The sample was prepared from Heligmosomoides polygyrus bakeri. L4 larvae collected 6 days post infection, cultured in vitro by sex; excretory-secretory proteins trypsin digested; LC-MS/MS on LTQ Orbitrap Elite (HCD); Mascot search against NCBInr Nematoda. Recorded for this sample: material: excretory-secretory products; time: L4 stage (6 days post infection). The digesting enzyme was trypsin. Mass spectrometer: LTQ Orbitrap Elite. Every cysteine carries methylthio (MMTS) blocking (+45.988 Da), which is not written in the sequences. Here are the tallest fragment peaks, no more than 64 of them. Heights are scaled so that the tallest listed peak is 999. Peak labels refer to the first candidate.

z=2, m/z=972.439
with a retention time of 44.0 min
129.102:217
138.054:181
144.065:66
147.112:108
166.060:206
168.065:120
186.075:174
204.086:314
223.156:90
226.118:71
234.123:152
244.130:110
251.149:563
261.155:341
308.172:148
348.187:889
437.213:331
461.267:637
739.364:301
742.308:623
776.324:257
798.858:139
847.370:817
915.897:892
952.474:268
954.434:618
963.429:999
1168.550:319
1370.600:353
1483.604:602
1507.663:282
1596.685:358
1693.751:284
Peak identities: 963.429 is precursor-H2O^2, 915.897 is y(17)^2, 348.187 is y(3), 847.370 is y(16)^2, 461.267 is y(4), 742.308 is b(14)^2, 1483.604 is b(14), 251.149 is b(2), 1596.685 is b(15), 1370.600 is y(13), 261.155 is y(2), 437.213 is b(4), 1168.550 is y(11), 739.364 is y(6), 1693.751 is y(16), 1507.663 is y(14), 952.474 is y(9), 776.324 is b(7), 129.102 is y(1)-H2O, 308.172 is b(3), 798.858 is b(15)^2, 244.130 is y(2)-NH3, 147.112 is y(1), 223.156 is a(2)
Shortlist:
#1 IHGEHSDSEGGVYDISNK | very strong, 99%
Molecular formula: C81H122N24O32
From protein: arginine kinase (HPBE_LOCUS20030, A0A183GCV2)
Residues: 343-360
Species: Heligmosomoides polygyrus
Measured neutral mass: 1942.863 Da